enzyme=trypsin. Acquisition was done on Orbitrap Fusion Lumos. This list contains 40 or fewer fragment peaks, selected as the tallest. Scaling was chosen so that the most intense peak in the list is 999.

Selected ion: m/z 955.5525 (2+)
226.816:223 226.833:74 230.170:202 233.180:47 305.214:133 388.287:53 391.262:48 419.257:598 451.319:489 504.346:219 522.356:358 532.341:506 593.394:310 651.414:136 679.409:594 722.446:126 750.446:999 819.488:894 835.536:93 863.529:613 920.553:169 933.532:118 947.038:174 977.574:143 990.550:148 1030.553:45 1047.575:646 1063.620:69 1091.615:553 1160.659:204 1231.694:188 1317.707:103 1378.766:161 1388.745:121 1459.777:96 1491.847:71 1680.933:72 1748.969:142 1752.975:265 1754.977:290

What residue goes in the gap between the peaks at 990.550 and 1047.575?
The observed gap, 57.025, agrees with the residue mass of glycine (G), 57.021.

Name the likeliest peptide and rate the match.
[TMTpro]-NIFAIGGNPEAAK[TMTpro] (very high)

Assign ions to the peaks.
| m/z | ion |
|---|---|
| 305.214 | whole tag |
| 391.262 | a1 |
| 419.257 | b1 |
| 451.319 | y1 |
| 504.346 | a2 |
| 522.356 | y2 |
| 532.341 | b2 |
| 593.394 | y3 |
| 651.414 | a3 |
| 679.409 | b3 |
| 722.446 | a4 |
| 750.446 | b4 |
| 819.488 | y5 |
| 835.536 | a5 |
| 863.529 | b5 |
| 920.553 | b6 |
| 933.532 | y6 |
| 947.038 | parent-NH3^2 |
| 977.574 | b7 |
| 990.550 | y7 |
| 1030.553 | y8-NH3 |
| 1047.575 | y8 |
| 1063.620 | a8 |
| 1091.615 | b8 |
| 1160.659 | y9 |
| 1231.694 | y10 |
| 1317.707 | b10 |
| 1378.766 | y11 |
| 1388.745 | b11 |
| 1459.777 | b12 |
| 1491.847 | y12 |

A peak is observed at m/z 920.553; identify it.
Ion b6 is the peak at m/z 920.553: the first 6 residues (NIFAIG), charge 1+.

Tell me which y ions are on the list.
y1, y2, y3, y5, y6, y7, y8, y9, y10, y11 and y12.

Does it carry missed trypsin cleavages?
Zero.

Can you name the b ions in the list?
b1, b2, b3, b4, b5, b6, b7, b8, b10, b11 and b12.